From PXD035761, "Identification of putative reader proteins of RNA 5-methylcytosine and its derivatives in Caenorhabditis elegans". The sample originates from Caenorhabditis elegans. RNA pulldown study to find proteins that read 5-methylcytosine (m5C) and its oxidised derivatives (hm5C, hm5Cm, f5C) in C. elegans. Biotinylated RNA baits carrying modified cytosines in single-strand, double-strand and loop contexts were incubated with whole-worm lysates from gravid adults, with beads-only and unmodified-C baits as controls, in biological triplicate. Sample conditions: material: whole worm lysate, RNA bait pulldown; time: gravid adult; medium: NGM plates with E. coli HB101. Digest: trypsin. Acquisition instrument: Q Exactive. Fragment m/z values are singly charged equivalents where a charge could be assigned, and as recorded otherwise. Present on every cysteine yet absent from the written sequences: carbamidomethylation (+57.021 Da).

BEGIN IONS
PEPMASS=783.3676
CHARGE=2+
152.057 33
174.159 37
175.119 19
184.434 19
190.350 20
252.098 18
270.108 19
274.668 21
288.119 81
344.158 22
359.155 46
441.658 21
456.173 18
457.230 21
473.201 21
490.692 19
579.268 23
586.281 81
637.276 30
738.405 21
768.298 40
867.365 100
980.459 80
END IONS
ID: (+42.01)-STGANLLVMNDTCK, fairly confident, 90%
Modifications: acetylation on the N-terminus | Theoretical neutral mass: 1564.7225 Da | Cleavages seen: 6 of 13 | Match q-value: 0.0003 | From protein: Coiled-coil domain-containing protein 86 (CELE_Y40B1B.7, Q9XWP4) | Position in protein: 2-15 | Neutral mass: 1564.721 Da | Order taken from the database: S1-G3, M9-K14
Assigned peaks: 867.365: y7, 288.119: b3, 586.281: b6, 980.459: y8, 359.155: b4, 768.298: y6, 473.201: b5, 270.108: b3-H2O, 456.173: b5-NH3